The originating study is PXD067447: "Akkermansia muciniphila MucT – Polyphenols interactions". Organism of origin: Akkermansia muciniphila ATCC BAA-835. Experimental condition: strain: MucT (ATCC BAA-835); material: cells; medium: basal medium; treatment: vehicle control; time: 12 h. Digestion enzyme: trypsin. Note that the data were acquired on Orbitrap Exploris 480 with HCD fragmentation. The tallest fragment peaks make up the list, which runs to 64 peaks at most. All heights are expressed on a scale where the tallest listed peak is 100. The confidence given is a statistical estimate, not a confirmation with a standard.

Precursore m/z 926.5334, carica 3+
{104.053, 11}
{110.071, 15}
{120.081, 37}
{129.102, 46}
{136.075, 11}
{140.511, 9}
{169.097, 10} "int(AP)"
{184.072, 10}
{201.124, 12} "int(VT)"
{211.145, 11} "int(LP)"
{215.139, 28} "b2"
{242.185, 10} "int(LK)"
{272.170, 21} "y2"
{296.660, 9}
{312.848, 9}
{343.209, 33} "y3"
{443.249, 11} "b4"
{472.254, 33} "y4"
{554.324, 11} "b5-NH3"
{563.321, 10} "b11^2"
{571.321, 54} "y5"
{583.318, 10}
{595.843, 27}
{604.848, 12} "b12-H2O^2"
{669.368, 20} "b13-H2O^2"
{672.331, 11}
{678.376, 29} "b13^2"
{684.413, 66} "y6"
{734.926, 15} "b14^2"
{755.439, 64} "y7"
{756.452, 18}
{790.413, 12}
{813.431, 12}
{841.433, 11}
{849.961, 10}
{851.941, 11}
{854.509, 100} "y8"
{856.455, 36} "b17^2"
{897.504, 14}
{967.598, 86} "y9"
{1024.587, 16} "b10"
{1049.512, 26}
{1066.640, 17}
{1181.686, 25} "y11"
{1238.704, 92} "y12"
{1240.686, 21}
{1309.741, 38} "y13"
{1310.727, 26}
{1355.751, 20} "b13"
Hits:
* ITDLKLPSGVTTELAGDVIVAIVEAPR - 90%
Modifications: none; Molecular formula: C124H213N31O40; Share of listed intensity explained: 69%; Bonds covered: 17 of 26; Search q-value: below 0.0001; From protein: Large ribosomal subunit protein bL25 (rplY, B2UL21); Residues: 158-184; Taxon: Akkermansia muciniphila; Neutral mass: 2776.578 Da